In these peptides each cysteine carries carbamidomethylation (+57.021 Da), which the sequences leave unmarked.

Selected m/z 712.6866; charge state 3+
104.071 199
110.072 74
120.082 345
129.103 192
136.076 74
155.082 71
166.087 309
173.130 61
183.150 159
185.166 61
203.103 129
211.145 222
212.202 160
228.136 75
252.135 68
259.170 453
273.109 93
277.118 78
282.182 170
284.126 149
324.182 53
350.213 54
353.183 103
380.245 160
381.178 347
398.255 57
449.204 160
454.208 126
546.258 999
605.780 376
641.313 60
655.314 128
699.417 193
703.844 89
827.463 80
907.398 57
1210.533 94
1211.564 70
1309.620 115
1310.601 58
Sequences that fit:
1) HVHESFSTIGDVPLAPPGEF, 90%
PTMs: none; Elemental formula: C98H142N24O30; Theoretical neutral mass: 2135.0324 Da; Matched intensity: 61%; Bonds covered: 6 of 19; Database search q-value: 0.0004; From protein: PsbP C-terminal domain-containing protein (MARPO_0075s0034, A0A2R6WM34); Protein positions: 305-324; Precursor neutral mass: 2135.038 Da
Fragment ions:
m/z 546.258: y5
m/z 605.780: b11^2
m/z 381.178: int PPGE
m/z 120.082: immonium F
m/z 166.087: y1
m/z 211.145: int PL
m/z 282.182: int PLA
m/z 449.204: y4
m/z 183.150: int PL-CO
m/z 284.126: int PGE
m/z 655.314: b12^2
m/z 454.208: b8-H2O^2
m/z 1309.620: b12
m/z 703.844: b13^2
m/z 277.118: y2-H2O
m/z 110.072: immonium H
m/z 155.082: int PG
m/z 252.135: int PPG

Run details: Species: Marchantia polymorpha. The protein sample was treated with trypsin for digestion. Precursors were fragmented using HCD; instrument: Q Exactive.